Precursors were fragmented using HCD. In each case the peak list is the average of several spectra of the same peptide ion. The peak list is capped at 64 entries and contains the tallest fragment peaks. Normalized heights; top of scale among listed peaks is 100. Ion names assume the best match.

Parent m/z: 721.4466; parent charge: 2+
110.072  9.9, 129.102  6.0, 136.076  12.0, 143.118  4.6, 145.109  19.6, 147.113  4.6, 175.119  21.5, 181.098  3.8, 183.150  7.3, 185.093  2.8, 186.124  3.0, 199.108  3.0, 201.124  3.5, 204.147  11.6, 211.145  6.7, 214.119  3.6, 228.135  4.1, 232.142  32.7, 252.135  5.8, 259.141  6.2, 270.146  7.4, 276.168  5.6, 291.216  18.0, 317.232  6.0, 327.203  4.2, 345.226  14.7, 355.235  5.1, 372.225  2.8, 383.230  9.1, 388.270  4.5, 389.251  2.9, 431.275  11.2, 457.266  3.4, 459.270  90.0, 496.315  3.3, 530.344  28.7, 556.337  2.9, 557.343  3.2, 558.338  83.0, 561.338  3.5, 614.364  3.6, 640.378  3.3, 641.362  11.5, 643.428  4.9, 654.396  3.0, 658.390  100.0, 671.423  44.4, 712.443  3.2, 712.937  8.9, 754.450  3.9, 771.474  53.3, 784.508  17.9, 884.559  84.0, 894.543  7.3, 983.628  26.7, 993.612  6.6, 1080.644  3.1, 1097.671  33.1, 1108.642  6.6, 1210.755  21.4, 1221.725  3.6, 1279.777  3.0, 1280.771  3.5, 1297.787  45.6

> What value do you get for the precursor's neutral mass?
1440.879 Da. Working: subtract the proton mass 1.00728 from the m/z, then multiply by 2.

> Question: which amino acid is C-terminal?
Arginine, i.e. R.

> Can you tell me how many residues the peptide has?
Its length is 12 residues.

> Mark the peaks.
145.109 → intact tag
175.119 → y1
181.098 → int(PT-H2O)
183.150 → int(LP-CO)
186.124 → int(NV-CO)
199.108 → int(PT)
204.147 → a1
211.145 → int(LP)
214.119 → int(NV)
228.135 → int(LN)
232.142 → b1
252.135 → int(PTA-H2O)
259.141 → y2-NH3
270.146 → int(PTA)
276.168 → y2
317.232 → a2
327.203 → int(LNV)
345.226 → b2
372.225 → y3-NH3
383.230 → int(LPTA)
389.251 → y3
431.275 → a3
459.270 → b3
530.344 → a4
558.338 → b4
561.338 → y5
640.378 → y6-H2O
641.362 → y6-NH3
643.428 → a5
654.396 → b5-NH3
658.390 → y6
671.423 → b5
712.443 → p-H2O 2+
712.937 → p-NH3 2+
754.450 → y7-NH3
771.474 → y7
784.508 → b6
884.559 → y8
983.628 → y9
1080.644 → y10-NH3
1097.671 → y10
1210.755 → y11

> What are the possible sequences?
(itraq4)-SLNVLLPTAITR - 99%

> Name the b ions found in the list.
b1, b2, b3, b4, b5 and b6.

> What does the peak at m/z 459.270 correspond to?
m/z 459.270 corresponds to b3, i.e. the first 3 residues (SLN), charge 1+.

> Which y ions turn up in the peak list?
y1, y2, y3, y5, y6, y7, y8, y9, y10 and y11.